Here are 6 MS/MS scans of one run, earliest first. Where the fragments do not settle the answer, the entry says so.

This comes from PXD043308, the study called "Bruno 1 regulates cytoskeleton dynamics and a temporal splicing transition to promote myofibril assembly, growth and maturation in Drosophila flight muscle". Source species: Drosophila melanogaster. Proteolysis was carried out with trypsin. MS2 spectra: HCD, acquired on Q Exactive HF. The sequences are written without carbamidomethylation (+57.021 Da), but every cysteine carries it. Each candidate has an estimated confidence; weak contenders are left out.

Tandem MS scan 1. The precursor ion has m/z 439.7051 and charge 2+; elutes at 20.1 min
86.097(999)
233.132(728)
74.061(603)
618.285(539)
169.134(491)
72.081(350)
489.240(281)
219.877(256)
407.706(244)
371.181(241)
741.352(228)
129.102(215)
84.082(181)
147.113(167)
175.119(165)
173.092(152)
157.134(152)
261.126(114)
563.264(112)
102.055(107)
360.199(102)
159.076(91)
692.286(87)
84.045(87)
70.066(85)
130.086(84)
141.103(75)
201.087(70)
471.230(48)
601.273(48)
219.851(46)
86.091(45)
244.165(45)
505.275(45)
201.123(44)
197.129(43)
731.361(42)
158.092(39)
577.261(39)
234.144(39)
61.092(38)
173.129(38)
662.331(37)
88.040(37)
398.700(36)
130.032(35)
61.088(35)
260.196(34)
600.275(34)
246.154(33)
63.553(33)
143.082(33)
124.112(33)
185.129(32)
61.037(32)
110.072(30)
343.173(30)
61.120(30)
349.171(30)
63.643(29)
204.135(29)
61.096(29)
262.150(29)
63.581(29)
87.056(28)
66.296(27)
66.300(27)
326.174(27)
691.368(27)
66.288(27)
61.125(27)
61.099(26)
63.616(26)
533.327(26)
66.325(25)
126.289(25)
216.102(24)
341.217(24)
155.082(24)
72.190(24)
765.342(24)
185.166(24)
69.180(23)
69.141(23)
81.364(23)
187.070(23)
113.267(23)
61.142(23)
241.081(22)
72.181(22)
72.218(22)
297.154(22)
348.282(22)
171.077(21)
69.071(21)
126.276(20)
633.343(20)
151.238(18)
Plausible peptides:
  M[Oxidation]IEENAR - 99%
Calculated monoisotopic mass: 877.3964 Da
Explained intensity: 40%
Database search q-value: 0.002
Protein: Limpet, isoform K (Lmpt, Q7KUQ6)
Taxon: Drosophila melanogaster
Precursor neutral mass: 877.396 Da
Stretches of unproven order: none
Ions assigned: 84.045 -> imm E-H2O, 86.097 -> imm L/I, 87.056 -> imm N, 102.055 -> imm E, 158.092 -> y1-NH3, 175.119 -> y1, 197.129 -> b2-CH4SO, 233.132 -> a2, 246.154 -> y2, 261.126 -> b2, 343.173 -> y3-NH3, 360.199 -> y3, 407.706 -> p-CH4SO++, 471.230 -> y4-H2O, 489.240 -> y4, 600.275 -> y5-H2O, 618.285 -> y5, 731.361 -> y6

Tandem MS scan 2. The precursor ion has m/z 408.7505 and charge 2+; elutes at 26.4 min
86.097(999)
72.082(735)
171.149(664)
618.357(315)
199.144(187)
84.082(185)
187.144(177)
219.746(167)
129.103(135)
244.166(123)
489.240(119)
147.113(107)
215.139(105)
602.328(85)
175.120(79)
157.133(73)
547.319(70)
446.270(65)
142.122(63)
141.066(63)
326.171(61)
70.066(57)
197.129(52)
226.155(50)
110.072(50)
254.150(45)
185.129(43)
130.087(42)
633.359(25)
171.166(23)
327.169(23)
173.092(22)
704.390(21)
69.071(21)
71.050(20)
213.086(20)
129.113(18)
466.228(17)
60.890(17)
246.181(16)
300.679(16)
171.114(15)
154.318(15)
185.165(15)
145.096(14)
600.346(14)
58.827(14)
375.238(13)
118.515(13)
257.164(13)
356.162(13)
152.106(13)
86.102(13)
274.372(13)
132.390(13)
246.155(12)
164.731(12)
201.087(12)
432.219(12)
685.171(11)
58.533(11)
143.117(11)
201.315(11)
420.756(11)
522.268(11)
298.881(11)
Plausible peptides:
  VVATATVR - 98%
Calculated monoisotopic mass: 815.4865 Da
Explained intensity: 40%
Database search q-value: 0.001
Protein: Iron-sulfur cluster assembly 1 homolog, mitochondrial (MagR, Q8T3X9)
Taxon: Drosophila melanogaster
Precursor neutral mass: 815.486 Da
Stretches of unproven order: T6-V7
Ions assigned: 72.082 -> imm V, 129.113 -> imm R, 171.149 -> a2, 175.120 -> y1, 199.144 -> b2, 257.164 -> y2-NH3, 300.679 -> y6-H2O++, 375.238 -> y3, 446.270 -> y4, 547.319 -> y5, 600.346 -> y6-H2O, 618.357 -> y6

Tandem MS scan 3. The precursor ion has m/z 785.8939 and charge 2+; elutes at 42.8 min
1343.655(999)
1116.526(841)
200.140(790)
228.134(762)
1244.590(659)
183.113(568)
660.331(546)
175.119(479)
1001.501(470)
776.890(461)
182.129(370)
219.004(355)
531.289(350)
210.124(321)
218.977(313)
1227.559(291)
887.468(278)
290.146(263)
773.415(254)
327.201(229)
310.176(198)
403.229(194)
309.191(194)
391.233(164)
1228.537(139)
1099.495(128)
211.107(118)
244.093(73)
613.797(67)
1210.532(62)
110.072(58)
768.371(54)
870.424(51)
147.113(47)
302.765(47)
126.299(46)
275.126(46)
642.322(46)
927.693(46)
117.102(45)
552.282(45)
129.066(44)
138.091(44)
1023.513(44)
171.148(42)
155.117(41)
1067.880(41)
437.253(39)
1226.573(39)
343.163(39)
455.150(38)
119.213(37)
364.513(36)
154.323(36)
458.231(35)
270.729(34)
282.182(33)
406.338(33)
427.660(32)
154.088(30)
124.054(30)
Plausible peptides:
  QVVQDNNIEQIDR - 99%
Calculated monoisotopic mass: 1569.7747 Da
Explained intensity: 73%
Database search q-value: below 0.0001
Protein: Fat-body protein 1 (Fbp1, Q04691)
Taxon: Drosophila melanogaster
Precursor neutral mass: 1569.773 Da
Stretches of unproven order: Q1-V2
Ions assigned: 175.119 -> y1, 200.140 -> a2, 210.124 -> b2-H2O, 211.107 -> b2-NH3, 228.134 -> b2, 244.093 -> internal QD, 290.146 -> y2, 309.191 -> b3-H2O, 310.176 -> b3-NH3, 327.201 -> b3, 343.163 -> internal VQD, 403.229 -> y3, 437.253 -> b4-H2O, 531.289 -> y4, 552.282 -> b5-H2O, 613.797 -> y10-H2O++, 642.322 -> y5-H2O, 660.331 -> y5, 773.415 -> y6, 776.890 -> p-H2O++, 870.424 -> y7-NH3, 1001.501 -> y8, 1099.495 -> y9-NH3, 1116.526 -> y9, 1226.573 -> y10-H2O, 1227.559 -> y10-NH3, 1244.590 -> y10, 1343.655 -> y11

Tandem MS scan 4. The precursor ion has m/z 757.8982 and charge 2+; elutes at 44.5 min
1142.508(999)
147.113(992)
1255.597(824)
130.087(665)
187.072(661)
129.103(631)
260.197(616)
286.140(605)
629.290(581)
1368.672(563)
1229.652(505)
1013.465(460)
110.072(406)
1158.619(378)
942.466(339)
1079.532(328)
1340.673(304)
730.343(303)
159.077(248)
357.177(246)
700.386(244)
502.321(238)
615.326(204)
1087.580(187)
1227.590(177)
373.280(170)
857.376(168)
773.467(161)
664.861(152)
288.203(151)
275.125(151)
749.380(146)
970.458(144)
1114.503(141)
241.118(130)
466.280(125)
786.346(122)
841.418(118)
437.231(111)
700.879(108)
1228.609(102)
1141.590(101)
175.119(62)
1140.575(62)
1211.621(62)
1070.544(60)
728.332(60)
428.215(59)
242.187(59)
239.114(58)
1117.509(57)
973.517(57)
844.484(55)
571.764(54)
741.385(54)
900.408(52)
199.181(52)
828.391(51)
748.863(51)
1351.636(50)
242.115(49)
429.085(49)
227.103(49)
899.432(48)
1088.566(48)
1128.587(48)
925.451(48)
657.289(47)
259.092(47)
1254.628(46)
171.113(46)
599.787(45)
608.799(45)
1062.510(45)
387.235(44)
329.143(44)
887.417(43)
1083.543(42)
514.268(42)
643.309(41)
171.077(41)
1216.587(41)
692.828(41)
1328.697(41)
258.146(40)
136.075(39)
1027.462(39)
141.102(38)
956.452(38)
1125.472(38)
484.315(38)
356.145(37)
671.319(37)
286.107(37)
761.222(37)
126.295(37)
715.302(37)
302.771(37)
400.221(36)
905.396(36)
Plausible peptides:
  DAVAANERADELLK - 99%
Calculated monoisotopic mass: 1513.7736 Da
Explained intensity: 66%
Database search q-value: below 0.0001
Protein: Laminin subunit gamma-1 (LanB2, P15215)
Taxon: Drosophila melanogaster
Precursor neutral mass: 1513.782 Da
Stretches of unproven order: R8-D10
Ions assigned: 129.103 -> y1-H2O, 130.087 -> y1-NH3, 147.113 -> y1, 159.077 -> a2, 171.113 -> internal AV, 187.072 -> b2, 242.187 -> y2-H2O, 258.146 -> a3, 260.197 -> y2, 286.140 -> b3, 357.177 -> b4, 373.280 -> y3, 400.221 -> a5, 428.215 -> b5, 484.315 -> y4-H2O, 502.321 -> y4, 571.764 -> b11++, 615.326 -> y11++, 664.861 -> y12++, 700.386 -> y13++, 749.380 -> p-NH3++, 844.484 -> y7, 973.517 -> y8, 1013.465 -> b10, 1070.544 -> y9-NH3, 1087.580 -> y9, 1125.472 -> b11-NH3, 1141.590 -> y10-NH3, 1142.508 -> b11, 1158.619 -> y10, 1211.621 -> y11-H2O, 1227.590 -> a12, 1229.652 -> y11, 1255.597 -> b12, 1328.697 -> y12, 1340.673 -> a13, 1351.636 -> b13-NH3, 1368.672 -> b13

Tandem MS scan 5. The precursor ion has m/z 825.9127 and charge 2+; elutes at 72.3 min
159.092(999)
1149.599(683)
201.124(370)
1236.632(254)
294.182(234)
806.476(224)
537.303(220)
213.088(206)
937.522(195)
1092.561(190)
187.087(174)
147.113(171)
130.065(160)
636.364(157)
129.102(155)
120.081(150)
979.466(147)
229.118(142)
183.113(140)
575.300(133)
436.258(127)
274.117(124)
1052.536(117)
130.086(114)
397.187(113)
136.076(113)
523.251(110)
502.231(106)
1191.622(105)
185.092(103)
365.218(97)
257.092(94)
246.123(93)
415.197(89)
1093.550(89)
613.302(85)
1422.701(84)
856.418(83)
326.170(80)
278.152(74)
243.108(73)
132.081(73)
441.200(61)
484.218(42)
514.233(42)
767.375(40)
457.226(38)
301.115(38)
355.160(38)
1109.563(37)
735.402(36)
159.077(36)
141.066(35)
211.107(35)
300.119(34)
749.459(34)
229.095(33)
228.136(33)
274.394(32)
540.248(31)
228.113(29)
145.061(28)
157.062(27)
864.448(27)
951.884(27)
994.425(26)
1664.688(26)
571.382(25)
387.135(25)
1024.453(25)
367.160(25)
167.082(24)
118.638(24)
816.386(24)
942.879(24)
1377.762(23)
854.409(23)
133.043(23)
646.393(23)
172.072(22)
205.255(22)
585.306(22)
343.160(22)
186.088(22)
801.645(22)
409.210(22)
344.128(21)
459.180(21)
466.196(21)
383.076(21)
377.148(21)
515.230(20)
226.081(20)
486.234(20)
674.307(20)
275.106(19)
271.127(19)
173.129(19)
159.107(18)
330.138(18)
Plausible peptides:
  EVWSPDMGLVTAAFK - 99%
Calculated monoisotopic mass: 1649.8123 Da
Explained intensity: 65%
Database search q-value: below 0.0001
Precursor neutral mass: 1649.811 Da
Stretches of unproven order: E1-V2
Ions assigned: 120.081 -> imm F, 129.102 -> y1-H2O, 130.086 -> y1-NH3, 147.113 -> y1, 159.092 -> imm W, 167.082 -> internal SP-H2O, 185.092 -> internal SP, 201.124 -> a2, 211.107 -> b2-H2O, 213.088 -> internal PD, 229.118 -> b2, 246.123 -> internal WS-CO, 274.117 -> internal WS, 294.182 -> y2, 300.119 -> internal SPD, 344.128 -> internal PDM, 365.218 -> y3, 397.187 -> b3-H2O, 415.197 -> b3, 436.258 -> y4, 484.218 -> b4-H2O, 502.231 -> b4, 514.233 -> internal PDMGL, 537.303 -> y5, 575.300 -> y11++, 613.302 -> internal PDMGLV, 636.364 -> y6, 749.459 -> y7, 806.476 -> y8, 937.522 -> y9, 1052.536 -> y10, 1149.599 -> y11, 1236.632 -> y12, 1422.701 -> y13

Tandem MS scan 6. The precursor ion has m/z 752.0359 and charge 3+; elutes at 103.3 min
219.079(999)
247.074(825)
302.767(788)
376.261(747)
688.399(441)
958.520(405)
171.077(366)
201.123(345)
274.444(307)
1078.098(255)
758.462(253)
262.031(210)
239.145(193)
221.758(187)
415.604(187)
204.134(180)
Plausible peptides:
  DMITMMLSMLEGNVVNGTIGK - 60%
Precursor neutral mass: 2253.086 Da
Ions assigned: 201.123 -> y4-NH3++, 204.134 -> y2, 219.079 -> a2, 247.074 -> b2, 688.399 -> y7, 958.520 -> y10